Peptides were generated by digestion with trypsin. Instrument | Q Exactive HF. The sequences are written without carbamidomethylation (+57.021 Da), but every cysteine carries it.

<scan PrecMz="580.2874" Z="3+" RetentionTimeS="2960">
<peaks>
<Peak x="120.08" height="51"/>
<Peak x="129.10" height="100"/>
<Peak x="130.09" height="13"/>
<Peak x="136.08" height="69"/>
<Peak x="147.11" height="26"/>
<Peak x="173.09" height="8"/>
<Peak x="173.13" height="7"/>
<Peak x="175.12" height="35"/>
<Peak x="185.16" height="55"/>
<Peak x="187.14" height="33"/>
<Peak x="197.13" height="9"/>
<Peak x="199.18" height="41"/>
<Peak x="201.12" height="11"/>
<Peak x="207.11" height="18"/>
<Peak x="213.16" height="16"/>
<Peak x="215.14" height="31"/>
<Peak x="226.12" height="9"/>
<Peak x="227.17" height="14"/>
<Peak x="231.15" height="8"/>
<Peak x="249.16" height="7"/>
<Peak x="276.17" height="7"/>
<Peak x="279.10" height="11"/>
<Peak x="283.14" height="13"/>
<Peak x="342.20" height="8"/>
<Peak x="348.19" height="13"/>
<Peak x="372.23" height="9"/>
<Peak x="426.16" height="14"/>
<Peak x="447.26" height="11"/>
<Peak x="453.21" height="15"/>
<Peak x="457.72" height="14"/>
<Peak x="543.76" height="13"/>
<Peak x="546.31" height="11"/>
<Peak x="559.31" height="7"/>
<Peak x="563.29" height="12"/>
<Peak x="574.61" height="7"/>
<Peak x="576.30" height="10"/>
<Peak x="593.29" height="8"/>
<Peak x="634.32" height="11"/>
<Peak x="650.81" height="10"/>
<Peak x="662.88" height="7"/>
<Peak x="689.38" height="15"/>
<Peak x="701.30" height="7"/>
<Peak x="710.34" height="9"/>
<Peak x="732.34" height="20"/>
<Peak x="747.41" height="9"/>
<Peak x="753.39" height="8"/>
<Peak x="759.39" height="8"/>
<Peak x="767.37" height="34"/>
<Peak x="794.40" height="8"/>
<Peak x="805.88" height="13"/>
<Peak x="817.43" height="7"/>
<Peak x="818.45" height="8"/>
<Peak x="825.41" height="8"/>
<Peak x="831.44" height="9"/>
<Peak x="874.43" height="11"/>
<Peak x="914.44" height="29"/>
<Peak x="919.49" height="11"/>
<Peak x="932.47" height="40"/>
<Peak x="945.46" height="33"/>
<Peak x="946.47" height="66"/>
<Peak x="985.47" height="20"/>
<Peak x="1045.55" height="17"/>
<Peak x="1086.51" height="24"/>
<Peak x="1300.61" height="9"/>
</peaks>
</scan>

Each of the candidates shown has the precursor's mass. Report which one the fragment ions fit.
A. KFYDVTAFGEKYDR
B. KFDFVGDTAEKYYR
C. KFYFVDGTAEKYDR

A, sequence KFYDVTAFGEKYDR. Matching the b and y ions to the spectrum gives 16 for A, 4 for B and 8 for C.

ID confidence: 99%
Peaks accounted for:
ion	m/z
immonium F	120.08
immonium Y	136.08
y1	175.12
b2	276.17
int(FYD)	426.16
y3	453.21
y7(2+)	457.72
y9(2+)	543.76
y4-H2O	563.29
precursor-NH3(3+)	574.61
y10(2+)	593.29
y11(2+)	650.81
y5	710.34
y12(2+)	732.34
y6	767.37
y13(2+)	805.88
b7	825.41
y7	914.44
y8	985.47
y9	1086.51
y11	1300.61